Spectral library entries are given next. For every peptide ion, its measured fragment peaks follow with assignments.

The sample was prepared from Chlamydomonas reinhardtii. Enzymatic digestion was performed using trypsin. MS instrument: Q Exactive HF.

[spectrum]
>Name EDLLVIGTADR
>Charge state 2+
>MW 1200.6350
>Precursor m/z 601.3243
| m/z | int | Annotation |
| :--- | :--- | :--- |
| 112.09 | 1 | Imm-R-NH3 |
| 115.09 | 2 |  |
| 120.08 | 8 |  |
| 129.10 | 12 |  |
| 130.09 | 4 |  |
| 136.08 | 12 |  |
| 141.07 | 2 |  |
| 143.12 | 2 |  |
| 147.11 | 6 |  |
| 155.08 | 3 |  |
| 158.09 | 4 | y1-NH3 |
| 159.09 | 5 |  |
| 166.06 | 3 |  |
| 171.11 | 3 |  |
| 173.13 | 3 |  |
| 175.12 | 23 | y1 |
| 183.15 | 7 |  |
| 187.07 | 3 |  |
| 192.16 | 2 |  |
| 201.09 | 3 |  |
| 201.12 | 10 |  |
| 201.14 | 2 |  |
| 203.10 | 2 |  |
| 210.03 | 3 |  |
| 210.47 | 5 |  |
| 211.14 | 4 |  |
| 215.14 | 3 |  |
| 219.14 | 4 |  |
| 225.12 | 3 |  |
| 227.07 | 3 | b2-H2O |
| 229.12 | 7 |  |
| 237.13 | 4 |  |
| 240.13 | 3 |  |
| 245.08 | 7 | b2 |
| 257.12 | 2 |  |
| 312.19 | 5 |  |
| 313.26 | 11 |  |
| 315.13 | 4 |  |
| 344.15 | 10 |  |
| 358.16 | 11 | b3 |
| 372.16 | 9 |  |
| 387.27 | 7 |  |
| 400.72 | 10 |  |
| 453.20 | 7 |  |
| 519.25 | 22 | y5 |
| 583.31 | 19 |  |
| 632.33 | 56 | y6 |
| 687.36 | 17 |  |
| 731.40 | 51 | y7 |
| 785.47 | 30 |  |
| 800.44 | 61 |  |
| 824.49 | 100 |  |
| 864.44 | 33 |  |
| 864.44 | 36 |  |
| 929.48 | 32 |  |
| 1026.51 | 34 |  |
| 1028.59 | 49 |  |
ID confidence: confident

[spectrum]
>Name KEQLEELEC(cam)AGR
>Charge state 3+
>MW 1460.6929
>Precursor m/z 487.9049
| m/z | int | Annotation |
| :--- | :--- | :--- |
| 120.08 | 7 |  |
| 129.10 | 18 |  |
| 136.08 | 15 |  |
| 147.11 | 8 |  |
| 157.13 | 6 |  |
| 171.11 | 6 |  |
| 175.12 | 13 | y1 |
| 185.13 | 6 |  |
| 203.10 | 5 |  |
| 217.13 | 4 |  |
| 219.14 | 4 |  |
| 240.13 | 6 | b2-H2O |
| 245.13 | 5 |  |
| 278.15 | 6 |  |
| 303.18 | 10 | y3 |
| 387.20 | 5 |  |
| 418.99 | 7 |  |
| 435.24 | 4 |  |
| 440.21 | 4 |  |
| 444.23 | 4 |  |
| 446.18 | 4 | y4-NH3 |
| 461.19 | 4 |  |
| 463.21 | 57 | y4 |
| 482.26 | 5 | b4-NH3 |
| 499.29 | 5 | b4 |
| 506.27 | 32 |  |
| 508.24 | 15 |  |
| 510.25 | 5 |  |
| 515.30 | 8 |  |
| 528.79 | 5 |  |
| 530.29 | 15 |  |
| 545.31 | 9 |  |
| 559.25 | 10 |  |
| 561.29 | 5 |  |
| 564.30 | 6 |  |
| 574.24 | 16 | y5-H2O |
| 577.26 | 11 |  |
| 592.25 | 62 | y5 |
| 602.31 | 7 |  |
| 609.33 | 11 |  |
| 616.34 | 20 |  |
| 621.31 | 8 |  |
| 627.34 | 100 |  |
| 628.33 | 48 | b5 |
| 631.38 | 7 |  |
| 656.26 | 8 |  |
| 661.32 | 8 |  |
| 671.31 | 15 |  |
| 674.27 | 95 |  |
| 690.34 | 18 |  |
| 692.32 | 13 |  |
| 705.34 | 13 | y6 |
| 719.38 | 11 |  |
| 728.39 | 31 |  |
| 731.40 | 23 |  |
| 738.36 | 22 |  |
| 745.44 | 11 |  |
| 757.38 | 58 | b6 |
| 787.36 | 13 |  |
| 832.44 | 12 |  |
| 834.38 | 16 | y7 |
| 860.45 | 10 |  |
| 1018.48 | 21 |  |
| 1105.52 | 4 |  |
ID confidence: confident